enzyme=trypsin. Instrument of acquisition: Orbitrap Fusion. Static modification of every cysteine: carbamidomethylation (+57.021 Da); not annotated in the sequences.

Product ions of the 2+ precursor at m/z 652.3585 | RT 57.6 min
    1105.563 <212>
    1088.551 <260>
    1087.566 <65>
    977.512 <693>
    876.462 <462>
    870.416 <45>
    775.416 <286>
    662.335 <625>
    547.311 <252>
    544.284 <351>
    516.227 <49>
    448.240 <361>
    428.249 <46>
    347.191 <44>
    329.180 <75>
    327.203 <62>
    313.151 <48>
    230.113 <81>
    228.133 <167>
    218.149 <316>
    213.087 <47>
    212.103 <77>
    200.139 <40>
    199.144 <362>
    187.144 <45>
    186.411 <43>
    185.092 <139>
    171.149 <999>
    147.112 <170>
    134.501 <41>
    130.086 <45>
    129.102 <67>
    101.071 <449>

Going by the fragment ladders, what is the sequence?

Neutral precursor mass: 1302.702 Da, from m/z 652.3585 at charge 2+.

y series from the C-terminal end, starting value H2O + H+ (19.018):
y1 147.112: +128.094 = K
y2 218.149: +71.037 = A
y3 347.191: +129.042 = E
y4 448.240: +101.049 = T
y5 547.311: +99.071 = V
y6 662.335: +115.024 = D
y7 775.416: +113.081 = L/I
y8 876.462: +101.046 = T
y9 977.512: +101.050 = T
y10 1105.563: +128.051 = Q
Interval from the last y ion to the full peptide (MH+): 198.15 = a gap consistent with V + V

The b ions, taken from the N-terminus, build up from a proton (1.007):
b2 199.144: +198.137 = a gap consistent with V + V
b3 327.203: +128.059 = Q
b4 428.249: +101.046 = T

Result: <198.137>QTTLDVTEAK, incomplete where a mass is shown. L = Leu or Ile.

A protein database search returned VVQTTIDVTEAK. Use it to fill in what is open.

VV weighs 198.137, for the gap of 198.137.
The peptide's calculated mass is 1302.703 Da.

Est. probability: 0.99
Fragment ions:
a2 171.149
y9 977.512
y6 662.335
y8 876.462
imm(Q) 101.071
b2 199.144
y4 448.240
y10-H2O 2+ 544.284
y2 218.149
y7 775.416
y10-NH3 1088.551
y5 547.311
y10 1105.563
y1 147.112
int. VQ 228.133
int. QT 230.113
int. QT-H2O 212.103
y3-H2O 329.180
y1-H2O 129.102
y10-H2O 1087.566
b3 327.203
b4 428.249
y1-NH3 130.086
y3 347.191
y2-H2O 200.139